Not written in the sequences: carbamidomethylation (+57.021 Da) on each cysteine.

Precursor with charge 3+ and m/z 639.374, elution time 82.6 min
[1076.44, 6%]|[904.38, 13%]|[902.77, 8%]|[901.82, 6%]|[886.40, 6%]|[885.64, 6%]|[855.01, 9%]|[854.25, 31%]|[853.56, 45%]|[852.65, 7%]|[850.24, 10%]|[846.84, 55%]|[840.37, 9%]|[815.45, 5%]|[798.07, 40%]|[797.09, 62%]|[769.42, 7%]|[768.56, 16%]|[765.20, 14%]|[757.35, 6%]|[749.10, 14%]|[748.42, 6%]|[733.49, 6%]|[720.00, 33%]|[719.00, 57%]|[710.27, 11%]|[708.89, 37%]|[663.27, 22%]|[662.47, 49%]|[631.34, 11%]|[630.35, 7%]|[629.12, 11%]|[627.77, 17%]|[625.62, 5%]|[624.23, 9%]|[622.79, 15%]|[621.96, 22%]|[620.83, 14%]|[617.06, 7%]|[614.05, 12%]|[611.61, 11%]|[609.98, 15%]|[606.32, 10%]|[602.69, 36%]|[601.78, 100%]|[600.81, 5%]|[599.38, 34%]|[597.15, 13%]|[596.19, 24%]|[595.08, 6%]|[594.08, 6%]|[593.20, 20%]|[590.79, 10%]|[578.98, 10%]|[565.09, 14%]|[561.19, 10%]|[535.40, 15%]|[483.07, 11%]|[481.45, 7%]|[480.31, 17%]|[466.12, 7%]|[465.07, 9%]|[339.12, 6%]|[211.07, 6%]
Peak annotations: 483.07 y(4); 596.19 y(5) +L; 840.37 y(7) +MI; 662.47 y(12)++; 719.00 y(13)++ +I; 768.56 y(14)++ +V; 797.09 y(15)++ +G; 853.56 y(16)++ +L; 901.82 y(17)++ +P; 601.78 y(17)+++; 211.07 b(2) +LP; 480.31 b(5) +LGV; 593.20 b(6) +I; 1076.44 b(11); 850.24 b(16)++; 885.64 b(17)++ +A; 465.07 y(4)-H2O or b(10)-H2O++; 481.45 b(5) M+1; 594.08 b(6) M+1
Peptide: LPLGVIGSPLEMILQHAK [99%]
Molecular formula: C88H150N22O23S
Monoisotopic mass: 1915.0965 Da
Share of listed intensity explained: 41%
Backbone bonds with an ion: 11 of 17
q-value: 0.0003
Precursor neutral mass: 1915.100 Da

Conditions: Cleavage enzyme: trypsin. The experiment used CID for fragmentation. Fragments were measured at unit resolution, so match them within 0.5 m/z.